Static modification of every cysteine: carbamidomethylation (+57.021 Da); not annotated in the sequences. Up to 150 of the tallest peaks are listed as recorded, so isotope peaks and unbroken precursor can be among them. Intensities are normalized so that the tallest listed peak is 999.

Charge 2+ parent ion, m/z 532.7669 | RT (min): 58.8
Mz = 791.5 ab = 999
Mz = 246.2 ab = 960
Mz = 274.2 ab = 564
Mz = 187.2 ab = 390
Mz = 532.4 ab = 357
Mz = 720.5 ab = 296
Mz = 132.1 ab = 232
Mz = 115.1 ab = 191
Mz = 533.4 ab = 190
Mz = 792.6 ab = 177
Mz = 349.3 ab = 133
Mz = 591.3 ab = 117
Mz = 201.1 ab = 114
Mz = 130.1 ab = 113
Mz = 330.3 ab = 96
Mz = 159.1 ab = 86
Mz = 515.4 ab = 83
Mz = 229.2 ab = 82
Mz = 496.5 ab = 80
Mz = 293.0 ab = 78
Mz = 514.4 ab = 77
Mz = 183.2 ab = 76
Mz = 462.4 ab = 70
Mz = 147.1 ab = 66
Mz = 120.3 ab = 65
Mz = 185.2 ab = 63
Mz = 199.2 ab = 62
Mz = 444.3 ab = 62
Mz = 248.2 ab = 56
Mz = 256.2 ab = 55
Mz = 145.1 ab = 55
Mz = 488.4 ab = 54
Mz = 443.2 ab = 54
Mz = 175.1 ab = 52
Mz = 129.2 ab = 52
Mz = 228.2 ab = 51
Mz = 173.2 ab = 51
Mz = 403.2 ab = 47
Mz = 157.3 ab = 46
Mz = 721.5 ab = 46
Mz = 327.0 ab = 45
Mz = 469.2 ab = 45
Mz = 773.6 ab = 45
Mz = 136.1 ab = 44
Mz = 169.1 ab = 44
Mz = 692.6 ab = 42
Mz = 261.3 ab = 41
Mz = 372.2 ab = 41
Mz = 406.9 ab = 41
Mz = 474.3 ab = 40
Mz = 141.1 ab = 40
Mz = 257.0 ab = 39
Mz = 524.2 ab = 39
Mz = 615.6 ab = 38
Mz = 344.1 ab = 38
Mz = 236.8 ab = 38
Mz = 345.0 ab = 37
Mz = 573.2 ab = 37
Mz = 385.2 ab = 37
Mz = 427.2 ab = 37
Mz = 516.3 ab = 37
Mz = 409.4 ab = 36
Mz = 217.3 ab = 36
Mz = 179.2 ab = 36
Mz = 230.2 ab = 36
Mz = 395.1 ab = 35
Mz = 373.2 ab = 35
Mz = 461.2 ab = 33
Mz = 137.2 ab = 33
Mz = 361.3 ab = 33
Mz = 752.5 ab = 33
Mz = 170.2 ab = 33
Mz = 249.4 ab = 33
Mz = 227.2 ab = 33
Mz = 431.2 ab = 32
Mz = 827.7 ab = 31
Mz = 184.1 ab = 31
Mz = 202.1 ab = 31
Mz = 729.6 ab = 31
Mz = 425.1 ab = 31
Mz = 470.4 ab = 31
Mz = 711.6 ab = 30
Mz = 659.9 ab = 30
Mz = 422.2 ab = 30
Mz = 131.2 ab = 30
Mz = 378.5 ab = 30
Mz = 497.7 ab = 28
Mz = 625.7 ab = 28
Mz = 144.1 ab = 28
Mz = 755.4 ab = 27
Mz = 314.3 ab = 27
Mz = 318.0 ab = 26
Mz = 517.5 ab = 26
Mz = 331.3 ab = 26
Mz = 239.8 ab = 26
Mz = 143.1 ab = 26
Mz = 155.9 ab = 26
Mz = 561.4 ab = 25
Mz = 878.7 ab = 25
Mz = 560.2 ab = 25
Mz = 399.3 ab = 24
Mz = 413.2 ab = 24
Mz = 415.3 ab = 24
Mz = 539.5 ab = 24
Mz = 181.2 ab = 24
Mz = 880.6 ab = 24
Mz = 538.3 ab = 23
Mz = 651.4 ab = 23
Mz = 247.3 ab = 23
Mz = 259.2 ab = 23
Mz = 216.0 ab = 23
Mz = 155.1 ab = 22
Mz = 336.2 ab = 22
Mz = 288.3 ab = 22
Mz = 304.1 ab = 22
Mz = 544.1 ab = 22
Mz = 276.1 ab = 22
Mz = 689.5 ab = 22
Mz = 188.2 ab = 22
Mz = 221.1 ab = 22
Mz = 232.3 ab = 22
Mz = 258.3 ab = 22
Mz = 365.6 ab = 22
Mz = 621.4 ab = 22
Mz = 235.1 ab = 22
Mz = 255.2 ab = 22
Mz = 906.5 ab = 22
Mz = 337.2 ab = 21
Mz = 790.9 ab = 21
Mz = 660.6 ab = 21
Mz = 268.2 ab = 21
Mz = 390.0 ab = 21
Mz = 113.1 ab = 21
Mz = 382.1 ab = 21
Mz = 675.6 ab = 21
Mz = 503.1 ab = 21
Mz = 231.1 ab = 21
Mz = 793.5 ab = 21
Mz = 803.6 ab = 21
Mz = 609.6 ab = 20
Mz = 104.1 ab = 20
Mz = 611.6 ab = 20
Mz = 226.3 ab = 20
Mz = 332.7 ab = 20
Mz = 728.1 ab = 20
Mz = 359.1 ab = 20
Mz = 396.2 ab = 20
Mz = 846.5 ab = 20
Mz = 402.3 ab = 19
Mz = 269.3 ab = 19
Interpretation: SWAEELTTK
Reliability: very strong
Mods: none | Molecular formula: C47H73N11O17 | Monoisotopic mass: 1063.5186 Da | Precursor mass error: +0.6 ppm | Bond coverage: 6 of 8 | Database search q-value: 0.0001 | Source protein: Triosephosphate isomerase (tpiA, Q9RUP5) | Location: 20-28
Fragment matches: 130.1 y1-NH3 | 147.1 y1 | 159.1 Imm-W | 246.2 a2 | 248.2 y2 | 256.2 b2-H2O | 274.2 b2 | 349.3 y3 | 474.3 b4 | 591.3 y5 | 720.5 y6 | 721.5 y6 M+1 | 791.5 y7 | 792.6 y7 M+1

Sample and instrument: Proteins were proteolysed with trypsin. Fragmentation by HCD. The fragment scans are low resolution (about ±0.5 m/z).